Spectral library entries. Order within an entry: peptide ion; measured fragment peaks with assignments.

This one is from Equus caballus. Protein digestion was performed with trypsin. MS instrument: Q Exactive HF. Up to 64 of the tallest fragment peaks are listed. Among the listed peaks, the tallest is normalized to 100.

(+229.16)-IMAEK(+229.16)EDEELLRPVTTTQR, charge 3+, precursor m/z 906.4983
110.072; 6% | 112.087; 9% immonium R-NH3 | 155.126; 7% | 156.123; 8% | 158.136; 9% |
173.149; 6% | 175.119; 63% y1 | 176.160; 11% | 188.159; 6% | 212.734; 23% |
212.742; 16% | 230.170; 100% intact tag | 248.180; 9% | 286.151; 6% y2-NH3 | 315.259; 23% a1 |
343.254; 32% b1 | 376.276; 17% | 474.294; 13% b2 | 545.332; 6% b3 | 592.858; 17% y10²⁺ |
638.354; 21% b7²⁺ | 657.381; 15% y11²⁺ | 674.374; 16% b4 | 702.876; 7% b8²⁺ | 713.399; 6% |
721.901; 55% y12²⁺ | 767.394; 15% b9²⁺ | 779.414; 8% y13²⁺ | 779.916; 17% | 802.443; 40% y7 |
823.939; 8% b10²⁺ | 824.444; 10% b10²⁺ M+1 | 839.794; 6% | 843.937; 7% y14²⁺ | 848.456; 6% |
854.127; 10% | 886.489; 25% | 891.827; 22% | 895.488; 6% | 900.498; 17% parent-H2O³⁺ |
900.827; 98% parent-NH3³⁺ | 950.517; 9% | 958.535; 17% y8 | 1022.564; 12% y15²⁺ | 1087.586; 6% |
1118.576; 7% | 1119.576; 8% | 1122.609; 8% y17²⁺ | 1179.615; 6% y18-NH3²⁺ | 1188.127; 18% y18²⁺ |
1188.629; 29% y18²⁺ M+1 | 1244.669; 12% | 1250.670; 13% | 1258.689; 9% | 1271.675; 12% |
1272.181; 20% b18²⁺ | 1275.701; 30% b7 | 1280.184; 18% | 1280.686; 61% | 1382.766; 6% |
1404.743; 6% b8 | 1442.791; 6% y12 | 1533.793; 7% b9 | 1655.836; 7%
Chance of being right: 0.99

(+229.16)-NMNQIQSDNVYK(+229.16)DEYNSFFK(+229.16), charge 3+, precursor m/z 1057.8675
136.076; 4% immonium Y | 173.150; 8% | 175.156; 4% | 176.160; 8% | 186.153; 4% |
188.160; 7% | 229.167; 4% | 230.170; 100% intact tag | 247.197; 4% | 248.181; 9% |
316.218; 7% a1 | 344.213; 30% b1 | 376.275; 37% y1 | 447.258; 10% a2 | 475.254; 16% b2 |
523.344; 22% y2 | 561.301; 4% a3 | 589.296; 21% b3 | 606.322; 5% | 670.412; 11% y3 |
689.360; 12% a4 | 700.328; 4% b4-NH3 | 717.354; 41% b4 | 757.444; 17% y4 | 802.444; 7% a5 |
818.444; 6% y9²⁺ | 830.438; 27% b5 | 849.467; 3% | 871.487; 15% y5 | 899.974; 11% y10²⁺ |
947.499; 5% b12²⁺ | 949.509; 6% y11²⁺ | 958.497; 14% b6 | 996.498; 4% b13-NH3²⁺ | 1005.012; 15% b13²⁺ |
1006.530; 19% y12²⁺ | 1034.551; 13% y6 | 1045.527; 4% b7 | 1051.872; 4% parent-H2O³⁺ | 1052.198; 21% parent-NH3³⁺ |
1055.536; 3% y13-NH3²⁺ | 1064.547; 5% | 1069.533; 6% b14²⁺ | 1107.560; 7% y14²⁺ | 1143.529; 4% b8-NH3 |
1160.556; 22% b8 | 1163.592; 23% y7 | 1171.588; 6% y15²⁺ | 1208.082; 4% b16²⁺ | 1228.129; 5% y16²⁺ |
1274.600; 11% b9 | 1278.620; 17% y8 | 1373.669; 7% b10 | 1463.716; 3% | 1471.715; 3% |
1498.736; 3% | 1499.230; 10% | 1507.240; 6% | 1507.743; 18% | 1536.732; 5% b11 |
1635.877; 5% y9 | 1798.937; 5% y10 | 1853.906; 3% | 1854.918; 6%
Chance of being right: 0.99

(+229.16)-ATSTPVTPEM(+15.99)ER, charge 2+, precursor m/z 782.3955
158.092; 2% y1-NH3 | 175.119; 11% y1 | 227.103; 2% | 230.170; 14% intact tag | 273.212; 7% a1 |
280.166; 2% | 287.135; 1% y2-NH3 | 301.207; 11% b1 | 304.161; 3% y2 | 306.210; 1% |
310.139; 2% | 358.228; 2% | 370.172; 3% | 374.260; 1% a2 | 387.198; 4% y3-CH4SO |
402.255; 6% b2 | 451.197; 1% y3 | 461.292; 2% a3 | 489.286; 6% b3 | 546.308; 3% |
553.263; 1% | 562.340; 5% a4 | 572.323; 3% b4-H2O | 584.954; 1% | 587.277; 1% |
589.331; 1% | 590.334; 18% b4 | 596.268; 6% | 613.292; 5% y5-CH4SO | 643.361; 1% |
685.886; 1% | 707.380; 16% | 721.896; 2% | 728.385; 12% | 732.390; 2% |
741.393; 3% | 742.430; 1% | 749.896; 4% | 750.399; 100% parent-CH4SO²⁺ | 758.461; 2% a6 |
774.885; 3% | 786.457; 6% b6 | 822.308; 2% | 843.476; 2% | 859.510; 2% a7 |
869.493; 2% b7-H2O | 884.445; 2% | 887.503; 11% b7 | 910.463; 11% y8-CH4SO | 974.462; 1% y8 |
1011.510; 2% y9-CH4SO | 1085.602; 3% a9 | 1098.542; 3% y10-CH4SO | 1113.603; 1% b9 | 1155.564; 1% |
1199.590; 7% y11-CH4SO | 1270.624; 4% | 1300.647; 1% | 1301.652; 2% | 1324.643; 1% |
1341.665; 7% | 1342.666; 10% | 1405.664; 2% | 1406.664; 2%
Chance of being right: 0.99